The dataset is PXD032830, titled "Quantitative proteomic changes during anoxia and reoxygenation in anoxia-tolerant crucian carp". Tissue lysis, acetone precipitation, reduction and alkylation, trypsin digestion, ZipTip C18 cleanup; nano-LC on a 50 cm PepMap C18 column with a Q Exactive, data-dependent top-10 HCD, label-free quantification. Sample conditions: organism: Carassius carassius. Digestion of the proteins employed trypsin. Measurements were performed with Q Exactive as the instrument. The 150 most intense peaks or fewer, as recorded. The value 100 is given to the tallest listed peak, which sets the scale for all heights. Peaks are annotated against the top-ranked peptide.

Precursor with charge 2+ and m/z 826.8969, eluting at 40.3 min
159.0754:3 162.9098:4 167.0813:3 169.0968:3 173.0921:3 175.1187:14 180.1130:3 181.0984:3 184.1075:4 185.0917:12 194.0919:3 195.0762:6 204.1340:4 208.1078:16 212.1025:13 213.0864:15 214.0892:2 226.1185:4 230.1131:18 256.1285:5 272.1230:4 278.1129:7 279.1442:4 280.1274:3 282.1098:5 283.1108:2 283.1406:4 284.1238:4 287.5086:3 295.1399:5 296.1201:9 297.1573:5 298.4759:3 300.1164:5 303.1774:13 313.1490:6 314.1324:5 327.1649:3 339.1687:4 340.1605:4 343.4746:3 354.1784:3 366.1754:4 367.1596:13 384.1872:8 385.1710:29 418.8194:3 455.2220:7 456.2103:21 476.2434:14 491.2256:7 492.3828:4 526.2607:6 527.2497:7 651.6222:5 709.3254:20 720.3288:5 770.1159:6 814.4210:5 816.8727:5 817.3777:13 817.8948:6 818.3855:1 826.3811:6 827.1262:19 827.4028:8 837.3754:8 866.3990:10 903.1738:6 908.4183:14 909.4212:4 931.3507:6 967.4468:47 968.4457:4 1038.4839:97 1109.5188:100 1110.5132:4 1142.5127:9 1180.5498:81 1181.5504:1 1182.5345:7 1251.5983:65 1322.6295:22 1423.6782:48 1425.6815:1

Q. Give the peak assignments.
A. y1 (175.12), y4 (476.24), y7 (866.40), y8 (967.45), y9 (1038.48), y10 (1109.52), y11 (1180.55), y12 (1251.60), y13 (1322.63), y14 (1423.68), b2 (230.11), b2-H2O (212.10), b2-NH3 (213.09), b3-H2O (313.15), b3-NH3 (314.13), b4-H2O (384.19), b4-NH3 (385.17), b5-H2O (455.22), b5-NH3 (456.21), b6-H2O (526.26), b6-NH3 (527.25), precursor-H2O++ (817.89), internal TA (173.09), b2-NH3 13C (214.09), y8 13C (968.45), y10 13C (1110.51), y11 13C (1181.55)

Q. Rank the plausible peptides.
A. QTTAAAAATFNEATER, 99%

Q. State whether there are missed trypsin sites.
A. No missed cleavages.

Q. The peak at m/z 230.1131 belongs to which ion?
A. The signal at m/z 230.1131 is annotated b2: the first 2 residues (QT), charge 1+.

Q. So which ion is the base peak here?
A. For m/z 1109.5188, the assignment is y10: the last 10 residues (AATFNEATER), charge 1+.

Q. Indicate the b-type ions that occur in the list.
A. b2.